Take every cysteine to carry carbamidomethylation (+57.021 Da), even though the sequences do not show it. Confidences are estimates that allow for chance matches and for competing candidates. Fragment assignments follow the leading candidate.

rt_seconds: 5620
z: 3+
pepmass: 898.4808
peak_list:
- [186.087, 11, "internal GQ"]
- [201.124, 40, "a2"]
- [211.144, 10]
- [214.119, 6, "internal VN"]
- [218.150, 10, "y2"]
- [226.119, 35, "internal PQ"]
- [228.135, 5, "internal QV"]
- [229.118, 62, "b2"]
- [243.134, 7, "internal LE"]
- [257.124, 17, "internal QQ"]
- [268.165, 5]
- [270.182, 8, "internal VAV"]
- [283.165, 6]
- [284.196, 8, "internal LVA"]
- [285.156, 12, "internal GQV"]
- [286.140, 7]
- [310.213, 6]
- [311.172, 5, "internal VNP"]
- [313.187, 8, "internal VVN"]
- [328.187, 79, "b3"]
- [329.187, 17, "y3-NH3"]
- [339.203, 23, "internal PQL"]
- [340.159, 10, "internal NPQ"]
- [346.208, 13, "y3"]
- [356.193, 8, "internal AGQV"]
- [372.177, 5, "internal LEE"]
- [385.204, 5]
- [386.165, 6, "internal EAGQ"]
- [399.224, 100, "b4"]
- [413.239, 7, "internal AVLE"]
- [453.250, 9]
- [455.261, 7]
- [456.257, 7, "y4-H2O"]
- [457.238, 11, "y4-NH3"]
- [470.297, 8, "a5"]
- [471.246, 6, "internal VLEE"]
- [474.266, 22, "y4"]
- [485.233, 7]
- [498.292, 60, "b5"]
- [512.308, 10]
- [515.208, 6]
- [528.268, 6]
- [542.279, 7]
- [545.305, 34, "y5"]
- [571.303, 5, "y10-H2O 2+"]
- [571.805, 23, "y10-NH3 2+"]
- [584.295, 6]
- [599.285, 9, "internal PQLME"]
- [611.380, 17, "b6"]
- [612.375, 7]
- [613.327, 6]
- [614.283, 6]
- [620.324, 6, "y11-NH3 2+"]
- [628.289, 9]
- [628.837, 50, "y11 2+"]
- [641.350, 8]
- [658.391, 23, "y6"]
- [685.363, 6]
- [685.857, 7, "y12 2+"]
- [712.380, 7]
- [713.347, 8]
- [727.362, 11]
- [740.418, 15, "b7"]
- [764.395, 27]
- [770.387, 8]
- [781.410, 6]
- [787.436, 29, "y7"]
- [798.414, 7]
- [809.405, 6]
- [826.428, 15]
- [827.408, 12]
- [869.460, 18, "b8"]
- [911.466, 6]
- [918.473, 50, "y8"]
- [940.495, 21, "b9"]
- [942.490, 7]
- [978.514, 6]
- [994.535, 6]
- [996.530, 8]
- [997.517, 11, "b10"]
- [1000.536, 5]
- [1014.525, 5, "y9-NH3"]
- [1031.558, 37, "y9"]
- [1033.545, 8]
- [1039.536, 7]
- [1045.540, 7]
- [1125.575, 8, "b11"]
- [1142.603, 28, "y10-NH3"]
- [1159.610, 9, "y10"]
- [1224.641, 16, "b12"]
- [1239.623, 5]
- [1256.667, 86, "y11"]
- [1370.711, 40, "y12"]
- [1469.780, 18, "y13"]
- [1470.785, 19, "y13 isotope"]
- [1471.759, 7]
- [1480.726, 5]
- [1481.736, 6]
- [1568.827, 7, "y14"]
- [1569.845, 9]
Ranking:
1. DLVAVLEEAGQVVNPQLMELAQQAK [0.99]
Modifications: none
Molecular formula: C117H197N31O39S
Theoretical neutral mass: 2692.4106 Da
Precursor error: +3.7 ppm
Explained intensity: 78%
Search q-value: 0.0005
Source protein: RNA helicase (PSYICH_LOCUS13647, A0A9P0D328)
Residues: 500-524
Observed mass: 2692.421 Da

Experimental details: Origin (species): Psylliodes chrysocephalus. Sample conditions: material: whole body, adult females (pool of 4). Proteins were digested with trypsin. Data were collected with HCD fragmentation on Q Exactive.